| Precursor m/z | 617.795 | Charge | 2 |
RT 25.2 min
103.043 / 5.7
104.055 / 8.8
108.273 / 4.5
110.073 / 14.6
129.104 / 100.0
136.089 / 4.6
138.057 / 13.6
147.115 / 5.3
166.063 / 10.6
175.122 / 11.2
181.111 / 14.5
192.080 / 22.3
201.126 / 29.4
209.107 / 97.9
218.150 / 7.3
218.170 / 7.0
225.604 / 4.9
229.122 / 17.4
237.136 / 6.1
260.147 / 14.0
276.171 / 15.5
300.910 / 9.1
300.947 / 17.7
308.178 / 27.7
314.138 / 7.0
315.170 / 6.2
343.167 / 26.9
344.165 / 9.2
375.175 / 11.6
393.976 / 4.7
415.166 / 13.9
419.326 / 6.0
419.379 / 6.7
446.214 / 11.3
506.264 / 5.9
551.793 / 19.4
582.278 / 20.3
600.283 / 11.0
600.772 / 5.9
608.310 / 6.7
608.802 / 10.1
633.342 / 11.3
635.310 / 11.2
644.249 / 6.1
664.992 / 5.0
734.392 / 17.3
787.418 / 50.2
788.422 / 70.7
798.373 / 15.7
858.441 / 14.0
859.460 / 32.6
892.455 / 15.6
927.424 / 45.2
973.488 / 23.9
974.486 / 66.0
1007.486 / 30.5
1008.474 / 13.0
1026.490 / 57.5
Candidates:
1) AHVEYETETR (confidence 99%)
Theoretical neutral mass: 1233.5626 Da
Cleavages seen: 8 of 9
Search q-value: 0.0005
Observed mass: 1233.575 Da
Stretches of unproven order: T7-E8
Matched peaks:
- 110.073: imm H
- 175.122: y1
- 181.111: a2
- 209.107: b2
- 276.171: y2
- 308.178: b3
- 506.264: y4
- 582.278: y9 2+
- 600.283: b5
- 635.310: y5
- 798.373: y6
- 927.424: y7
- 1008.474: y8-H2O
- 1026.490: y8

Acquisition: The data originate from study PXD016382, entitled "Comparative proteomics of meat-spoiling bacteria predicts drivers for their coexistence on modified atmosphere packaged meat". Conditions of this sample: material: bacterial cells; medium: meat simulation medium; time: exponential growth phase. Proteins were proteolysed with trypsin. Peptides were fragmented with HCD and the spectra were recorded on Q Exactive HF-X.